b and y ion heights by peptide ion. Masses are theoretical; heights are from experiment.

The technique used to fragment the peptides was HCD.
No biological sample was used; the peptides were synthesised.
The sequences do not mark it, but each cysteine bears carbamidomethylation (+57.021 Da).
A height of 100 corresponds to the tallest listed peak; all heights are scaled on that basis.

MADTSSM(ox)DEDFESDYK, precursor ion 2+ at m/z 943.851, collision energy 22
147.113 16 y1
203.085 16 b2
310.176 61 y2
318.112 65 b3
419.159 75 b4
425.203 35 y3
506.192 54 b5
512.235 100 y4
593.224 14 b6
641.278 56 y5
734.775 10 y12²⁺
785.299 39 y13²⁺
788.346 40 y6
842.812 78 y14²⁺
855.286 11 b8
878.331 34 y15²⁺
903.373 71 y7
984.328 18 b9
1032.416 31 y8
1147.443 60 y9
1246.424 12 b11
1294.478 38 y10
1375.466 18 b12
1381.510 72 y11
1468.542 35 y12

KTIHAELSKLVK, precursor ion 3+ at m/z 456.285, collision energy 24
147.113 18 y1
230.150 1 b2
240.650 11 b4²⁺
246.181 4 y2
276.169 9 b5²⁺
287.700 2 y5²⁺
340.690 18 b6²⁺
344.242 7 y6²⁺
359.265 4 y3
397.232 7 b7²⁺
408.763 3 y7²⁺
440.748 2 b8²⁺
444.282 21 y8²⁺
480.293 14 b4
487.360 3 y4
504.795 4 b9²⁺
512.811 25 y9²⁺
551.330 4 b5
561.338 13 b10²⁺
569.353 23 y10²⁺
574.392 15 y5
610.872 31 b11²⁺
619.877 100 y11²⁺
680.373 4 b6
687.476 21 y6
816.519 13 y7
880.489 3 b8
887.556 11 y8
1008.584 2 b9
1024.615 1 y9

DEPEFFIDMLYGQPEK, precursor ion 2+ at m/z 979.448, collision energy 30
147.113 11 y1
245.077 22 b2
276.155 4 y2
342.130 4 b3
373.208 100 y3
471.172 13 b4
501.267 4 y4
558.288 38 y5
618.241 13 b5
721.352 42 y6
765.309 11 b6
834.436 18 y7
857.413 12 y14²⁺
878.393 4 b7
965.476 27 y8
1080.503 60 y9
1193.587 39 y10
1340.656 33 y11
1487.724 17 y12

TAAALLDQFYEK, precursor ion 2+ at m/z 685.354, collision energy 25
147.113 8 y1
173.092 54 b2
244.129 58 b3
276.155 9 y2
315.166 52 b4
428.250 33 b5
439.219 14 y3
471.732 2 y7²⁺
528.274 9 y8²⁺
541.334 10 b6
563.793 2 y9²⁺
586.287 11 y4
599.311 9 y10²⁺
634.830 1 y11²⁺
656.361 3 b7
714.346 15 y5
784.420 2 b8
829.373 73 y6
931.488 3 b9
942.457 100 y7
1055.541 59 y8
1094.552 1 b10
1126.578 36 y9
1197.615 41 y10
1223.594 1 b11
1268.652 1 y11

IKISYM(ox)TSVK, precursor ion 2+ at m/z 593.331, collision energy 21
147.113 6 y1
242.186 70 b2
246.181 1 y2
333.213 1 y3
355.270 21 b3
434.261 2 y4
442.302 4 b4
472.742 1 y8²⁺
520.278 3 b9²⁺
536.789 48 y9²⁺
581.296 5 y5
605.366 2 b5
744.360 8 y6
831.392 41 y7
940.481 1 b8
944.476 100 y8
1039.549 5 b9
1072.571 1 y9

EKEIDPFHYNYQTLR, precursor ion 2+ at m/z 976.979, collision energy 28
175.119 7 y1
258.145 7 b2
387.187 16 b3
500.271 9 b4
547.773 5 y8²⁺
615.298 55 b5
669.833 21 y10²⁺
727.347 11 y11²⁺
783.889 11 y12²⁺
794.416 11 y6
848.410 11 y13²⁺
912.457 7 y14²⁺
957.479 21 y7
996.479 12 b8
1094.538 17 y8
1338.659 100 y10
1453.686 16 y11
1566.770 8 y12

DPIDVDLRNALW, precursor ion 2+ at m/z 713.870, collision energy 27
205.097 58 y1
213.087 36 b2
318.181 26 y2
326.171 37 b3
389.218 1 y3
441.198 55 b4
462.743 1 b8²⁺
503.261 1 y4
519.764 22 b9²⁺
540.266 22 b5
555.283 76 b10²⁺
607.830 1 y10²⁺
611.825 19 b11²⁺
655.293 9 b6
656.356 10 y11²⁺
659.362 16 y5
768.377 4 b7
772.446 31 y6
887.473 54 y7
924.479 6 b8
986.542 35 y8
1038.521 5 b9
1101.569 100 y9
1109.559 45 b10
1214.653 21 y10
1222.643 54 b11

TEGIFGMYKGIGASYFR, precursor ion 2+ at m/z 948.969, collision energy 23
175.119 8 y1
231.098 7 b2
288.119 33 b3
401.203 21 b4
485.251 5 y3
548.271 6 b5
572.283 16 y4
675.337 19 y12²⁺
700.341 49 y6
736.333 6 b7
748.871 55 y13²⁺
805.413 10 y14²⁺
813.425 22 y7
833.924 100 y15²⁺
870.447 89 y8
899.397 23 b8
998.542 47 y9
1027.492 22 b9
1161.605 43 y10
1197.597 21 b11
1292.646 7 y11
1349.667 27 y12
1496.735 28 y13

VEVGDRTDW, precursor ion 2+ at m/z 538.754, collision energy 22
205.097 19 y1
229.118 75 b2
320.124 2 y2
328.187 10 b3
375.164 1 y6²⁺
385.208 1 b4
421.172 1 y3
424.698 15 y7²⁺
436.709 3 b8²⁺
489.220 3 y8²⁺
577.273 2 y4
656.336 2 b6
692.300 4 y5
749.321 46 y6
757.384 2 b7
848.390 100 y7
872.411 20 b8
977.432 12 y8

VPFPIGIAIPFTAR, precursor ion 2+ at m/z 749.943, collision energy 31
175.119 7 y1
197.128 81 b2
246.156 2 y2
344.197 39 b3
347.204 2 y3
441.250 12 b4
494.272 2 y4
529.821 1 y10²⁺
554.334 8 b5
578.348 81 y11²⁺
591.325 77 y5
611.355 4 b6
651.882 30 y12²⁺
700.408 15 y13²⁺
704.409 27 y6
724.439 5 b7
775.446 73 y7
795.476 4 b8
888.530 18 y8
908.560 4 b9
945.552 96 y9
1058.636 24 y10
1155.688 100 y11
1302.757 30 y12
1399.810 2 y13

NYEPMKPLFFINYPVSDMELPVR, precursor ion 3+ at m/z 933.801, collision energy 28
175.119 8 y1
278.114 35 b2
371.240 17 y3
407.156 34 b3
484.324 8 y4
571.797 50 y10²⁺
634.313 6 b10²⁺
653.329 10 y11²⁺
744.407 9 y6
829.408 11 b13²⁺
946.466 34 y8
1045.535 13 y9
1142.587 100 y10
1197.123 14 y20²⁺
1267.618 16 b10
1305.651 9 y11
1419.694 11 y12